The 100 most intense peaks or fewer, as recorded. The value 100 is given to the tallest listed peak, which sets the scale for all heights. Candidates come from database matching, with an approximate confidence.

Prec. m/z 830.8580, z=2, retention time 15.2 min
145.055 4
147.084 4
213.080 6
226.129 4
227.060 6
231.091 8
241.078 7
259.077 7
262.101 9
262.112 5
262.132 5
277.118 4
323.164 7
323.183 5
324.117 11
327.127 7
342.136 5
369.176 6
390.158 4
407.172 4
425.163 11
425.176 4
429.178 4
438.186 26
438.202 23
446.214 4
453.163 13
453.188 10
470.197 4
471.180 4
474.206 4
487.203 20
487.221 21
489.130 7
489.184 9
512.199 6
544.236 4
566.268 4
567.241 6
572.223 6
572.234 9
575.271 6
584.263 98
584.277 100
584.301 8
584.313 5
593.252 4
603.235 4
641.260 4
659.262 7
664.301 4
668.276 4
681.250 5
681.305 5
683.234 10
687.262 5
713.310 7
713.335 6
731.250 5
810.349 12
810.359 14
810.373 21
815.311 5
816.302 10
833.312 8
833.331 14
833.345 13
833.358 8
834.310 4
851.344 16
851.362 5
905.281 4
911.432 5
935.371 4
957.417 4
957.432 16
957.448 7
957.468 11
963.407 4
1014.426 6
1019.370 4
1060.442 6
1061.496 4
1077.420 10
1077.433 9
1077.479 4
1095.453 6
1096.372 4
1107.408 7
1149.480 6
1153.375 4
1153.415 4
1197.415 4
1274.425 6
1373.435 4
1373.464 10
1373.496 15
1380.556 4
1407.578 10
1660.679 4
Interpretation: EETETNFPEPPQDQ (99%)
PTMs: none | Formula: C70H101N17O30 | Calculated mass: 1659.6900 Da | Mass error: +6.9 ppm | Backbone bonds with an ion: 8 of 13 | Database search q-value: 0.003 | Protein: B-lymphocyte antigen CD20 (MS4A1, P11836) | Location: 273-286 | Species: Homo sapiens | Neutral mass: 1659.701 Da
Explained peaks:
ion	m/z
y(2)	262.10
y(3)	390.16
y(4)	487.22
y(5)	584.26
y(6)	713.31
y(7)	810.36
y(8)	957.43
b(4)	489.18
b(7)	851.34
b(9)	1077.43
y(4)-NH3	470.20
y(5)-H2O	566.27
y(5)-NH3	567.24
b(2)-H2O	241.08
b(3)-H2O	342.14
b(4)-H2O	471.18
b(5)-H2O	572.22
b(7)-H2O	833.33

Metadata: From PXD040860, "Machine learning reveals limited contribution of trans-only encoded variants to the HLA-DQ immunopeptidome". Species: Homo sapiens. The sample: run type: fraction series; strain: IHW09084; material: HLA-homozygous B lymphoblastoid cells; medium: RPMI with 15% fetal bovine serum and sodium pyruvate; extract: HLA-DQ-bound peptides (SPVL3 antibody affinity eluate); fraction: RP-HPLC fraction 18. There was no protease digestion in this experiment. Measured on TripleTOF 5600.